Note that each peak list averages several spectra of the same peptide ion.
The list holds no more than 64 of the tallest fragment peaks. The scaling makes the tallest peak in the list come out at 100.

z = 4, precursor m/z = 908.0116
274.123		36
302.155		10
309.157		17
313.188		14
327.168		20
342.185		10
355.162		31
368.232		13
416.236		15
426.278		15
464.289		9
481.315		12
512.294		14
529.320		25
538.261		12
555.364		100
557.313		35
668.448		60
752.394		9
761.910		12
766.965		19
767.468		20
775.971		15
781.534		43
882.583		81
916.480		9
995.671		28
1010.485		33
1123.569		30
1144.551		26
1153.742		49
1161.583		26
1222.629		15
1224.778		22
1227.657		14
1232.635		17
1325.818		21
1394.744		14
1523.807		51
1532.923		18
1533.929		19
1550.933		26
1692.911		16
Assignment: AAMLGLPLTLRPYSPNSPAQPQTAGTLTLLPVALR (probable, 90%)
Source protein: 4-hydroxythreonine-4-phosphate dehydrogenase (pdxA, P19624)
Location: 47-81
Residues the ladder does not order: A1-M3, L4-L6, P7-Q20, P21-Q22, G25-T26, P31-R35
Labelled peaks: 555.36 (y5), 668.45 (y6), 781.53 (y7), 882.58 (y8), 995.67 (y9), 1153.74 (y11), 1224.78 (y12), 1325.82 (y13), 1550.93 (y15), 775.97 (y15(2+)), 274.12 (b3), 557.31 (b6), 1532.92 (y15-H2O), 766.97 (y15-H2O(2+)), 529.32 (a6), 302.16 (MLG internal), 309.16 (PQT-H2O internal), 327.17 (PQT internal), 767.47 (y15-H2O(2+)+i), 1533.93 (y15-H2O+i)

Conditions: Sampled organism(s): Escherichia coli. Ion dissociation was performed by HCD.